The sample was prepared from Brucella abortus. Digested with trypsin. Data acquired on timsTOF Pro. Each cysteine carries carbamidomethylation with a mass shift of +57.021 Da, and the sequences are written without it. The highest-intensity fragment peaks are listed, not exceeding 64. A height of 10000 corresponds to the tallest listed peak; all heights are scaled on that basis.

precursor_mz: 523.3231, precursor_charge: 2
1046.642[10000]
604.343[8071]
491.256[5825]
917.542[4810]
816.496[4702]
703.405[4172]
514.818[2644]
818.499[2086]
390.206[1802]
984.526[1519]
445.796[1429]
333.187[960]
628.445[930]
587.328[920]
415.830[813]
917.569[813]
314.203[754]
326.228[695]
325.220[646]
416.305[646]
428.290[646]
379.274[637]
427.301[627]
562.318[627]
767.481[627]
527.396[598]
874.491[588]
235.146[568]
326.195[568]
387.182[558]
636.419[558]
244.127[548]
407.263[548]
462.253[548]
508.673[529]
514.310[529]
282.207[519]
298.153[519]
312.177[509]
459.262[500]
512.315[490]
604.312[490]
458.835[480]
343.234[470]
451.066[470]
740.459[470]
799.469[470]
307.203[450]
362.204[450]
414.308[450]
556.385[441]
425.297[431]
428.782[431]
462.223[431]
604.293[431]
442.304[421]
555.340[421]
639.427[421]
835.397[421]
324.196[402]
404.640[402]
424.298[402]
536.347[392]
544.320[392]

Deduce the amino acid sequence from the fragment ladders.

Precursor m/z 523.3231, charge 2+, neutral mass 1044.632 Da.

From a start of water plus a proton (19.018), the y ions read from the C-terminal end:
y? 333.187: +314.169 = possibly K + W
y? 390.206: +57.019 = G
y? 491.256: +101.050 = T
y? 604.343: +113.087 = L/I
y? 703.405: +99.062 = V
y? 816.496: +113.091 = L/I
y? 917.542: +101.046 = T
The gap from the last y ion to the whole peptide (MH+) is 128.10, which corresponds to K

b fragments, read from the N-terminus, starting with one proton (1.007):
b? 343.234: +342.227 = an unresolved gap
b? 442.304: +99.070 = V

Together the steps give KTLVLTG<gap 314.169>, with each open stretch written as its mass. L is written for L/I.

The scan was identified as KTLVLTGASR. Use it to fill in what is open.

ASR weighs 314.170, for the gap of 314.169.
Calculated mass 1044.629 Da; observed 1044.632 Da.

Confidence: 0.99
Matched peaks: 333.19 -> y(3), 390.21 -> y(4), 491.26 -> y(5), 604.34 -> y(6), 703.41 -> y(7), 816.50 -> y(8), 917.54 -> y(9), 343.23 -> b(3), 442.30 -> b(4), 799.47 -> y(8)-NH3, 325.22 -> b(3)-H2O, 424.30 -> b(4)-H2O, 414.31 -> a(4), 514.31 -> parent-H2O²⁺